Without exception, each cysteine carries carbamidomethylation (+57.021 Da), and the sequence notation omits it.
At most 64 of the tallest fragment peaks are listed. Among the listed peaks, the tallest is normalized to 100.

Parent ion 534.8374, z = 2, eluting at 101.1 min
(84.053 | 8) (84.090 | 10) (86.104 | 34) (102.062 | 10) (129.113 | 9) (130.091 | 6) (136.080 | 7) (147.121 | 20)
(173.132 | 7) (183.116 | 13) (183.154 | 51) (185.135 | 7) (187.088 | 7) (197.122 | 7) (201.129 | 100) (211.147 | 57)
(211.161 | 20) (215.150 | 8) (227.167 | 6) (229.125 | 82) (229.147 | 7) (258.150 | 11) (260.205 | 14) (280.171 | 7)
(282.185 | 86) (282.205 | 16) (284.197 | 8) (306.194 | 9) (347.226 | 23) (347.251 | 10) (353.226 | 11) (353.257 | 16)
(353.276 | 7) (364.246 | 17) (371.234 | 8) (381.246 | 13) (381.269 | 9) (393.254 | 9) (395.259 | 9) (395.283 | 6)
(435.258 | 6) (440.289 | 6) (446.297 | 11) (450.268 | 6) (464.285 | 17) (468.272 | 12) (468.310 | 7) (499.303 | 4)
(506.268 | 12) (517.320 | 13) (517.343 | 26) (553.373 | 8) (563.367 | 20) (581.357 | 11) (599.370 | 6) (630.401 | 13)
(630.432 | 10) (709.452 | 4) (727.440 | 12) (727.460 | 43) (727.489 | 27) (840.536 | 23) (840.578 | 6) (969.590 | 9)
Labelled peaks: y(2) at 260.205 | y(3) at 347.226 | y(4) at 446.297 | y(5) at 517.343 | y(6) at 630.432 | y(7) at 727.460 | y(7)^2 at 364.246 | y(8) at 840.536 | y(9) at 969.590 | b(2) at 229.125 | y(1)-NH3 at 130.091 | y(7)-H2O at 709.452 | a(2) at 201.129 | AVS internal at 258.150 | PLA internal at 282.185 | LAV internal at 284.197 | LAVS internal at 371.234 | PLAV internal at 381.246
Peptide candidates:
  VELPLAVSLK (confident)
Elemental formula: C50H89N11O14
Error: +1.1 ppm
Share of listed intensity explained: 46%
Bond coverage: 8 of 9

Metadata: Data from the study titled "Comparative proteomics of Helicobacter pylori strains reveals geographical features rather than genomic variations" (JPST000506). Sample conditions: organism: Helicobacter pylori. Digestion protease: trypsin.